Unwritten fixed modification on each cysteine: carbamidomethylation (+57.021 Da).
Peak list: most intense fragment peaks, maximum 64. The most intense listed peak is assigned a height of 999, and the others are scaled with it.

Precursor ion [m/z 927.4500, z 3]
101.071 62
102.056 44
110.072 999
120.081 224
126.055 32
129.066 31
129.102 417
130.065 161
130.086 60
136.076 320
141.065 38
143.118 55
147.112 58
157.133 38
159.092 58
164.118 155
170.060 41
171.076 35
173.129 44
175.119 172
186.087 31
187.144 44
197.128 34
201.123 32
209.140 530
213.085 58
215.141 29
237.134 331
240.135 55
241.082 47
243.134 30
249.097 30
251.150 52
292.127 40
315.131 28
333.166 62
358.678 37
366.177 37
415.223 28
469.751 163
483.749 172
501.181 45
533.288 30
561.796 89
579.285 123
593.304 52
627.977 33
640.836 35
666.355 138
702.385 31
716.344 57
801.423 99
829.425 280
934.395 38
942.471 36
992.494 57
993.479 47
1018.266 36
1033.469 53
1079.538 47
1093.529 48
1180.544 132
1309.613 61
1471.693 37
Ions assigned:
  101.071 Imm-Q
  110.072 Imm-H
  120.081 Imm-F
  136.076 Imm-Y
  159.092 Imm-W
  173.129 internal-VT-CO
  175.119 y1
  201.123 internal-VT
  209.140 a2
  237.134 b2
  251.150 internal-HL
  292.127 internal-YQ
  333.166 b3-H2O
  358.678 b6++
  366.177 internal-IDH
  415.223 b7++
  483.749 b8++
  533.288 b9++
  561.796 b10++
  579.285 b5
  666.355 y6
  716.344 b6
  829.425 b7
  992.494 y8
  1093.529 y9
  1180.544 y10
  1471.693 y12
Top hit: HVNIDHLHVGWYQSTYYGSFVTR isolated at M+1, 0.75; HVNIDHLHVGWYQ(deam)STYYGSFVTR, 0.15
The 1 Da shift has two readings: isotope or deamidation.
Protein match: Eukaryotic translation initiation factor 3 subunit H (EIF3H, O15372)
Protein positions: 109-131
Organism: Homo sapiens
Neutral mass: 2779.328 Da (M+1 peak)

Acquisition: Material from Homo sapiens was analysed. Sample conditions: material: primary fibroblasts; treatment: untreated control; extract: nuclear protein fraction; method: LC-MS/MS Q Exactive, data-dependent, label-free. Peptides were generated by digestion with trypsin. Precursor fragmentation: HCD.